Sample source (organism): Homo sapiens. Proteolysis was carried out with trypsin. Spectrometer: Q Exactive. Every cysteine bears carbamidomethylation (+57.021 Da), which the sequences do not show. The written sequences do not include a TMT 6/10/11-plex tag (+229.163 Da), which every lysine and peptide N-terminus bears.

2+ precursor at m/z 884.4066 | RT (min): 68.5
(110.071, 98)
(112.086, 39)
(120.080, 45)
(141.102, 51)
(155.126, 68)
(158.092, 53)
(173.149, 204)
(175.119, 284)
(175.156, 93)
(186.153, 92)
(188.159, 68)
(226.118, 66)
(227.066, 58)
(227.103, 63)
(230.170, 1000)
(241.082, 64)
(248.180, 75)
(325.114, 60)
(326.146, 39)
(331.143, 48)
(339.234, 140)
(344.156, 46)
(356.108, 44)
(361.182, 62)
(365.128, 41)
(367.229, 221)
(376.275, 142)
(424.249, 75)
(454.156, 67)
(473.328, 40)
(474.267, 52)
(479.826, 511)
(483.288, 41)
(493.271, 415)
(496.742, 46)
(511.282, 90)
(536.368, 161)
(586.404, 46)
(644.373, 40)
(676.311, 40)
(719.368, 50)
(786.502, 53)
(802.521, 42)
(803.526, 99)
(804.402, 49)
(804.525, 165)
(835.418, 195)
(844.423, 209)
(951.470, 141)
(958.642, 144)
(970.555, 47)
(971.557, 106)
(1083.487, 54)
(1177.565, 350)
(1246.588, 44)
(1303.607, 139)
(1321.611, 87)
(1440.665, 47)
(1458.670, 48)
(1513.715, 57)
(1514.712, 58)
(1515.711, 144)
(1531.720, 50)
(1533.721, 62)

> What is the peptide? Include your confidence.
1) HGS(ph)PEFCGILGER: very strong

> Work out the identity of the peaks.
y1 = 175.119, y3 = 361.182, y4 = 474.267, y6 = 644.373, y7 = 804.402, y8 = 951.470, y10 = 1177.565, b1 = 367.229, b2 = 424.249, y1-NH3 = 158.092, y3-NH3 = 344.156, y11-H3PO4 = 1246.588, y12-H3PO4 = 1303.607, b3-H3PO4 = 493.271, b5-H3PO4 = 719.368, b8-H3PO4 = 1083.487, a1 = 339.234, p-H3PO4^2 = 835.418, internal CGI = 331.143, internal FCG = 365.128, imm. H = 110.071, imm. R-NH3 = 112.086, imm. F = 120.080, intact tag = 230.170

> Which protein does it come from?
SH2 domain-containing adapter protein B (SHB, Q15464), residues 386 to 398.

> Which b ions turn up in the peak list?
b1 and b2.

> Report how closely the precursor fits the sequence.
By calculation the m/z is 884.4080, which means an error of -1.6 ppm.

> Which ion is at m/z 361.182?
Identity of m/z 361.182: y3 - the last 3 residues (GER), charge 1+.